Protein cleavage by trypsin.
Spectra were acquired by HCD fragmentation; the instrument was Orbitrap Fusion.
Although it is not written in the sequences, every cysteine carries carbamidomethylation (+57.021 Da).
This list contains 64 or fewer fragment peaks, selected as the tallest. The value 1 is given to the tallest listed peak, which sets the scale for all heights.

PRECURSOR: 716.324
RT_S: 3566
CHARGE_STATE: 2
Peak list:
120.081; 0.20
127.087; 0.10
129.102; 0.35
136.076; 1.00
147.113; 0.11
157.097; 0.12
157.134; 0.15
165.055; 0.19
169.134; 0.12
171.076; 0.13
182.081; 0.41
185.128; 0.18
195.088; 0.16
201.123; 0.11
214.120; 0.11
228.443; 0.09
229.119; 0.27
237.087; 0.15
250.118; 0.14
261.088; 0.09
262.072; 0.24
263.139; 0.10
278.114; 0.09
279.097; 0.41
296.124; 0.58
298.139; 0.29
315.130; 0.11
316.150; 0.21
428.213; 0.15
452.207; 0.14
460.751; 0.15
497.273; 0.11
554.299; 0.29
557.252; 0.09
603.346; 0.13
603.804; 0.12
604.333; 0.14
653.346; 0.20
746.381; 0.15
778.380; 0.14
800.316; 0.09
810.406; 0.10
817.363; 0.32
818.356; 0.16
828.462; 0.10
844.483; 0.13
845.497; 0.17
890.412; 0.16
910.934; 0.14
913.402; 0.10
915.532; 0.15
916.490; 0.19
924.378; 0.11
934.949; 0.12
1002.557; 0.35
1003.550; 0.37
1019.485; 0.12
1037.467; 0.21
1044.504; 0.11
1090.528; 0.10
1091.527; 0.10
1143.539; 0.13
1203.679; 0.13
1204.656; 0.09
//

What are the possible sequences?
#1 IAQDLEM(+15.99)YGVNY (prob. 0.99)

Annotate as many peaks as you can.
imm. Y: 136.076
a(2): 157.134
y(1): 182.081
b(2): 185.128
y(2)-H2O: 278.114
y(2)-NH3: 279.097
y(2): 296.124
internal AQD: 315.130
b(4): 428.213
b(9): 1037.467